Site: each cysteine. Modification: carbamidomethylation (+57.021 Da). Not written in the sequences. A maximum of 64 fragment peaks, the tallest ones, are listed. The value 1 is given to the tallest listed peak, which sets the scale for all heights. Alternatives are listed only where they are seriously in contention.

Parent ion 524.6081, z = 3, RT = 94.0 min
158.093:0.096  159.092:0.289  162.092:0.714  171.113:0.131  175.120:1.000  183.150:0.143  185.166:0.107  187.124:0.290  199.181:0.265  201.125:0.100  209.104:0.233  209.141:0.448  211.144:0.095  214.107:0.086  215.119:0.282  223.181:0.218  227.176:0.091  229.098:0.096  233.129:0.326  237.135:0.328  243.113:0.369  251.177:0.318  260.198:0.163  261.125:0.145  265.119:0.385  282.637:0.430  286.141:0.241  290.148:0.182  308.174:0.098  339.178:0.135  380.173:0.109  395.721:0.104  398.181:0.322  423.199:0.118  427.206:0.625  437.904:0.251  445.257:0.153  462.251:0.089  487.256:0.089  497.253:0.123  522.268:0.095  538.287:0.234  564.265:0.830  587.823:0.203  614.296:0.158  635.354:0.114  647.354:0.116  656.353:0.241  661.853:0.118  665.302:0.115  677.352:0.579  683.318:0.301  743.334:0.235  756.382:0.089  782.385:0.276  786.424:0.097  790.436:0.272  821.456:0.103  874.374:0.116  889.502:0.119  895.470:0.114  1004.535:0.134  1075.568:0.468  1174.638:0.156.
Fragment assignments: 175.12 [y1] | 290.15 [y2] | 427.21 [y3] | 214.11 [y3++] | 564.27 [y4] | 282.64 [y4++] | 677.35 [y5] | 339.18 [y5++] | 790.44 [y6] | 395.72 [y6++] | 889.50 [y7] | 445.26 [y7++] | 1004.54 [y8] | 1075.57 [y9] | 538.29 [y9++] | 1174.64 [y10] | 587.82 [y10++] | 656.35 [y11++] | 437.90 [y11+++] | 261.13 [b2] | 398.18 [b3] | 497.25 [b4] | 683.32 [b6] | 782.39 [b7] | 895.47 [b8] | 158.09 [y1-NH3] | 647.35 [y11-H2O++] | 243.11 [b2-H2O] | 380.17 [b3-H2O] | 665.30 [b6-H2O] | 162.09 [a1] | 233.13 [a2] | 171.11 [internal-VA] | 199.18 [internal-LL-CO] | 209.10 [internal-AH] | 209.14 [internal-HV-CO] | 227.18 [internal-LL] | 237.14 [internal-HV] | 286.14 [internal-VAD] | 308.17 [internal-AHV] | 423.20 [internal-HVAD]
Best match: [+42.0106]-FAHVADVLLHHDR (confidence 0.85); alternatively something unlisted (confidence 0.15)
Mods: acetylation on the N-terminus
Backbone bonds with an ion: 11 of 12
Protein: Alpha-1,4 glucan phosphorylase (100144545, B2CMB5)
Observed mass: 1570.802 Da

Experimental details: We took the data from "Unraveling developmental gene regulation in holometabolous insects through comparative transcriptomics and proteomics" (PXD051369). Source species: Bombyx mori. Proteins were cut into peptides with trypsin. How were the spectra acquired? On Orbitrap Exploris 480, using HCD.